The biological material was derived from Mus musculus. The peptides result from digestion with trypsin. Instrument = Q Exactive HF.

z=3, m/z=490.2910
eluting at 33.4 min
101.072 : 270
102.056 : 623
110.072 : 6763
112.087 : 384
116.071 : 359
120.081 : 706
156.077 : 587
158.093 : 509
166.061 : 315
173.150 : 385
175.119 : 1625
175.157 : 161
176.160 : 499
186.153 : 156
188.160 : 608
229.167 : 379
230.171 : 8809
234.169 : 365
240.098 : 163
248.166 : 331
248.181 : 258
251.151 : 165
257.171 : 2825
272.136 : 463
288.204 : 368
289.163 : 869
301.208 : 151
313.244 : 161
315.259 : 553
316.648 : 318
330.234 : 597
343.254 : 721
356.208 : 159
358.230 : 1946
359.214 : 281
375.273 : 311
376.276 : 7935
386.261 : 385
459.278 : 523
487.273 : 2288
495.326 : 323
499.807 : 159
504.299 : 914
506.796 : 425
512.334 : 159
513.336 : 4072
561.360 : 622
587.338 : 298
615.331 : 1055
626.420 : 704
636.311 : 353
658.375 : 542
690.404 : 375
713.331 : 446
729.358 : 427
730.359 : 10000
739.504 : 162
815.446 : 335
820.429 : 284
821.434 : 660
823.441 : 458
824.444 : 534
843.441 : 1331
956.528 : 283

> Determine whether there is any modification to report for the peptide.
Yes, the peptide has a TMT 6/10/11-plex tag on the N-terminus and a TMT 6/10/11-plex tag on K8.

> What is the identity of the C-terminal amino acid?
K, that is, lysine.

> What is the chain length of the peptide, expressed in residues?
8 residues in total.

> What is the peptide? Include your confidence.
[+229.1629]-QEQDLLHK[+229.1629]
Probability: 99%

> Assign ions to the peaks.
376.276: y1+, 513.336: y2+, 257.171: y2++, 626.420: y3+, 739.504: y4+, 358.230: b1+, 487.273: b2+, 615.331: b3+, 730.359: b4+, 843.441: b5+, 956.528: b6+, 495.326: y2-H2O+, 713.331: b4-NH3+, 330.234: a1+, 459.278: a2+, 587.338: a3+, 815.446: a5+, 251.151: int. LH, 101.072: immonium Q, 102.056: immonium E, 110.072: immonium H, 230.171: tag ion

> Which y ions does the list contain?
y1, y2, y3 and y4.

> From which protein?
Myb-binding protein 1A (Mybbp1a, Q7TPV4), residues 867 to 874.